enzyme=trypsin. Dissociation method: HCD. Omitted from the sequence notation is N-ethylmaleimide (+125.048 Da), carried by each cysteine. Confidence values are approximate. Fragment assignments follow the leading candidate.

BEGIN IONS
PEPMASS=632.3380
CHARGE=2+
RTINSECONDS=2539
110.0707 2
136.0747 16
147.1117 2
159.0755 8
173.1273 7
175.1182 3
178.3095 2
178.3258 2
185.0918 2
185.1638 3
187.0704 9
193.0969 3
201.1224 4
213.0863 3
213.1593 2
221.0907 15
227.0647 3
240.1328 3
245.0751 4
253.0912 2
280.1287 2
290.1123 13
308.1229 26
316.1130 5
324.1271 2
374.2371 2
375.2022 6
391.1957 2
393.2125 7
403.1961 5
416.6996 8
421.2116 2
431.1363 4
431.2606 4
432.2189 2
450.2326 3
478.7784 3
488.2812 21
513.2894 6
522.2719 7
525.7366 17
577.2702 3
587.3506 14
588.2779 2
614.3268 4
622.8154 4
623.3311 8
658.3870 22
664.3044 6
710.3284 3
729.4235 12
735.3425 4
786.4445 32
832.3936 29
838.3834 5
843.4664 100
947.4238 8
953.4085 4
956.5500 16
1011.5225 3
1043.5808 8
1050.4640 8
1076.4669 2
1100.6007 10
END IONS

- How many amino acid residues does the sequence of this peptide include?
  15 residues in total.

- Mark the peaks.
  147.1117 → y1 +K
374.2371 → y4 +GGL
431.2606 → y5 +G
488.2812 → y6 +G
587.3506 → y7 +V
658.3870 → y8 +A
729.4235 → y9 +A
786.4445 → y10 +G
843.4664 → y11 +G
956.5500 → y12 +L
478.7784 → y12^2+
1043.5808 → y13 +S
1100.6007 → y14 +G
221.0907 → b2 +YG
308.1229 → b3 +S
421.2116 → b4 +L
513.2894 → y13-18^2+
290.1123 → b3-18
403.1961 → b4-18
588.2779 → b7-18
193.0969 → a2
280.1287 → a3
393.2125 → a4
623.3311 → p-18^2+
173.1273 → SL-28 internal
201.1224 → SL internal
136.0747 → imm Y

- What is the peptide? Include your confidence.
  YGSLGGAAVGGGGLK, secure, 99%

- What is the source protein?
  Vacuolar sorting protein Vps3844 C-terminal domain-containing protein (FGENESH: predicted gene_2.9, A0A0K3C5L4, Rhodotorula toruloides), residues 319 to 333.

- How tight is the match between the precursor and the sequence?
  The computed m/z is 632.3382; the error is therefore -0.4 ppm.

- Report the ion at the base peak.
  m/z 843.4664, ion y11, the last 11 residues (GGAAVGGGGLK), charge 1+.